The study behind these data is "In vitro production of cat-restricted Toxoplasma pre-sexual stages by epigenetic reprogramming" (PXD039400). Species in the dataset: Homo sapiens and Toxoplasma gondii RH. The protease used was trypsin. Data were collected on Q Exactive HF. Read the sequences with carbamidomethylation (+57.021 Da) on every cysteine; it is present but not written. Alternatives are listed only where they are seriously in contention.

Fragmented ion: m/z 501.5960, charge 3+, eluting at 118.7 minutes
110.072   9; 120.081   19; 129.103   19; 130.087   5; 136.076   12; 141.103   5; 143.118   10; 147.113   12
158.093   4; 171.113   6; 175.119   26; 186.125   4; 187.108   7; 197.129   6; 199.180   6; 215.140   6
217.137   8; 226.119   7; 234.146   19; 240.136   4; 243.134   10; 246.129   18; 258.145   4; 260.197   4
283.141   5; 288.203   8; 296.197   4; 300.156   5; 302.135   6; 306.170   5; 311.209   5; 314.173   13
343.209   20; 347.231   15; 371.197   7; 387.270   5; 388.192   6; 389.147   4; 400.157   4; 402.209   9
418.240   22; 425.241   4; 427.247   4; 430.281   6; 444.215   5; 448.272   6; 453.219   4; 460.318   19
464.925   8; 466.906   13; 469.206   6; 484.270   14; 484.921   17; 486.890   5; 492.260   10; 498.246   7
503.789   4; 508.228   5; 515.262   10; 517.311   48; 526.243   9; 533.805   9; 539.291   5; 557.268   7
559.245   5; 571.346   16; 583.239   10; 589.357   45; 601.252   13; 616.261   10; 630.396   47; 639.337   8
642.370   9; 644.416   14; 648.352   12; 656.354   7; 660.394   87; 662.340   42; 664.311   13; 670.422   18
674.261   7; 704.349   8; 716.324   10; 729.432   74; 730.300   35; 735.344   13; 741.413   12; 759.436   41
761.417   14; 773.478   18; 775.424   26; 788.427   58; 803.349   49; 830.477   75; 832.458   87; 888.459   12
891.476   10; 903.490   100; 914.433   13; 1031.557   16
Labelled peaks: 129.103 = y1-H2O, 130.087 = y1-NH3, 147.113 = y1, 234.146 = y2, 314.173 = internal-ELA, 347.231 = y3, 460.318 = y4, 571.346 = y5-H2O, 583.239 = b7-H2O, 589.357 = y5, 601.252 = b7, 660.394 = y6, 730.300 = b8, 773.478 = y7, 914.433 = b10, 1031.557 = y9
Match: GGGDGKEELAELLSK
Chance of being right: 0.99
Matched intensity: 22%
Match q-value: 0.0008
Stretches of unproven order: G1-K6